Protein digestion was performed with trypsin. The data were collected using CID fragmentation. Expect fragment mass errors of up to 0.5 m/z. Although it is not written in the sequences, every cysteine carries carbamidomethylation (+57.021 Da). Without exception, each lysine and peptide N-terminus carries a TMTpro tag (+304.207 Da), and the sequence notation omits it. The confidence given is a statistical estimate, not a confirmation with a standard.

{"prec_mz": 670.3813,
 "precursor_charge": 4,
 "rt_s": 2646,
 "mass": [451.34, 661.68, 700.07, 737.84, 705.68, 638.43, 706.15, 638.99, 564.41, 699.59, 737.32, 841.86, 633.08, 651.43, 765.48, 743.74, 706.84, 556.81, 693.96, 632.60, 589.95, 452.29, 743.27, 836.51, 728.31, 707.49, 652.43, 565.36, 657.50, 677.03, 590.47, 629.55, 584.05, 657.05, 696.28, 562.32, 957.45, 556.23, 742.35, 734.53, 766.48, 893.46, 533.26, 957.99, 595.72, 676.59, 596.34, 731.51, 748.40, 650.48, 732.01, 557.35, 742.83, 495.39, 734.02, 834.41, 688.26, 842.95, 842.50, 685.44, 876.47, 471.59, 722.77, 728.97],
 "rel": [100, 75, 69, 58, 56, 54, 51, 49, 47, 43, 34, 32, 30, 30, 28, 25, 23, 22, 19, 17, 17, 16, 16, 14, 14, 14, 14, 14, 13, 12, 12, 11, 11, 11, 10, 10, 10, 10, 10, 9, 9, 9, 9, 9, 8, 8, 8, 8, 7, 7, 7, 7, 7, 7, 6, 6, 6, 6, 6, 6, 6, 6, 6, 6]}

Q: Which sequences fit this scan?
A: FKVEYHAGGSTQNSIK (prob. 0.99)

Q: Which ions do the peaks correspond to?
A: 451.34: y1; 705.68: b14(3+); 638.43: b5(2+); 564.41: y2; 651.43: y3; 765.48: y4; 652.43: y3 iso1; 565.36: y2 iso1; 957.45: b12(2+); 766.48: y4 iso1; 893.46: y5 or b11(2+); 876.47: y5-NH3